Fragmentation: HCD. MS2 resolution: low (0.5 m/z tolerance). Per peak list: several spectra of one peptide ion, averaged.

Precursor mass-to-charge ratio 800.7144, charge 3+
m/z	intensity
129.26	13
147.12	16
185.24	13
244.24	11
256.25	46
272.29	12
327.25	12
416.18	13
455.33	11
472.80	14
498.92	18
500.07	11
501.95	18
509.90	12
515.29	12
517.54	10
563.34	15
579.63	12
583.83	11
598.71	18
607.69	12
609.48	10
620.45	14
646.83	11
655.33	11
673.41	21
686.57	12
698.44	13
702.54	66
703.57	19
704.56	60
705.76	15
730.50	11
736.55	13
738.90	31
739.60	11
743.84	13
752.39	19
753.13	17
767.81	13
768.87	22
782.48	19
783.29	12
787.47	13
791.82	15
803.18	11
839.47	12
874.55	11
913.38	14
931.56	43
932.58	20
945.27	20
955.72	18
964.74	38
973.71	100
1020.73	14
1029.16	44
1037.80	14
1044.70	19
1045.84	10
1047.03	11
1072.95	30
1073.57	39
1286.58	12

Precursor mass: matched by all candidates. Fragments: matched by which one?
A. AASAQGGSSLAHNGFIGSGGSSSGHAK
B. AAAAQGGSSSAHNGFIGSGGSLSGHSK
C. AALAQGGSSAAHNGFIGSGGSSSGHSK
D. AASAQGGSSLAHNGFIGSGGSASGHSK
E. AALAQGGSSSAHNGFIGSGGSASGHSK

(E)
Matched b and y ions: 8 for A, 6 for B, 11 for C, 8 for D and 16 for E.

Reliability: 0.99
Ions assigned: 147.12 y1+, 256.25 b3+, 327.25 b4+, 455.33 b5+, 515.29 y5+, 655.33 y7-H2O+, 673.41 y7+, 730.50 y8+, 752.39 b26+++, 787.47 y9+, 874.55 y10+, 931.56 y11+, 932.58 y11+ isotope, 945.27 y21++, 964.74 y22-H2O++, 973.71 y22++, 1037.80 y23++, 1044.70 y12+, 1045.84 y12+ isotope, 1072.95 y24++